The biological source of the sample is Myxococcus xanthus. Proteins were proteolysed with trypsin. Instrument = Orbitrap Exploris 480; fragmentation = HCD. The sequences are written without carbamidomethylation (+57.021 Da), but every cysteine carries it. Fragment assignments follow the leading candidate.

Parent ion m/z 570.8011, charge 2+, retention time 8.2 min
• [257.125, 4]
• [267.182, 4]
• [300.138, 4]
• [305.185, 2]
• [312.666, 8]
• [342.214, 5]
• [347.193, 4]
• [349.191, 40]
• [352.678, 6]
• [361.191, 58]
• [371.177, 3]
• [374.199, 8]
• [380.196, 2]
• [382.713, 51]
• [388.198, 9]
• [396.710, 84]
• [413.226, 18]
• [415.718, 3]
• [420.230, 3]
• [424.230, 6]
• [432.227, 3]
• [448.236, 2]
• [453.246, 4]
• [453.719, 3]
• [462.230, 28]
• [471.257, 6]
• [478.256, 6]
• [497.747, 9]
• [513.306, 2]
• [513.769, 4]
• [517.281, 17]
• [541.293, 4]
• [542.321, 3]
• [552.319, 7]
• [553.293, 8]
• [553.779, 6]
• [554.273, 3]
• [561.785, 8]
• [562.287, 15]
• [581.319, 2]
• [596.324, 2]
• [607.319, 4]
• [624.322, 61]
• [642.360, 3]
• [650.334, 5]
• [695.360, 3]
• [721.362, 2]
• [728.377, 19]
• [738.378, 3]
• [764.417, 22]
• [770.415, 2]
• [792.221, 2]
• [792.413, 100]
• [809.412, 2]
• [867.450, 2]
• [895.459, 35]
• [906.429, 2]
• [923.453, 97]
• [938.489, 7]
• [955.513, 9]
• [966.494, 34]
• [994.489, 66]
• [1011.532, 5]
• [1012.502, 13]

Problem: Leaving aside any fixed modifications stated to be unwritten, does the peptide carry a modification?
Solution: No, none to report.

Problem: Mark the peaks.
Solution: 349.19 is y3, 420.23 is y4, 517.28 is y5, 728.38 is y7, 955.51 is y9, 257.13 is b3, 413.23 is b4, 624.32 is b6, 312.67 is b6^2+, 361.19 is b7^2+, 792.41 is b8, 396.71 is b8^2+, 923.45 is b9, 462.23 is b9^2+, 994.49 is b10, 497.75 is b10^2+, 867.45 is y8-NH3, 938.49 is y9-NH3, 352.68 is b7-NH3^2+, 388.20 is b8-NH3^2+, 906.43 is b9-NH3, 453.72 is b9-NH3^2+, 596.32 is a6, 764.42 is a8, 895.46 is a9, 966.49 is a10, 562.29 is parent-NH3^2+, 300.14 is int(PAM), 371.18 is int(PAMA), 380.20 is int(PNPA)

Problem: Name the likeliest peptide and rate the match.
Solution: GQARPNPAMAK - firm, 99%

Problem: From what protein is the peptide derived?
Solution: Nicotinamidase (BHS09_36075, A0AAE6G6P6), residues 143 to 153 (not unique: other genes encoding it, 1).

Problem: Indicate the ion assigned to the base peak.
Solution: m/z 792.413 is assigned as b8, that is, the first 8 residues (GQARPNPA), charge 1+.

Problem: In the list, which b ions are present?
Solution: b3, b4, b6, b7, b8, b9 and b10.

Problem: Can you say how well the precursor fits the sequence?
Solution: Against the calculated m/z of 570.8008, the error is +0.6 ppm.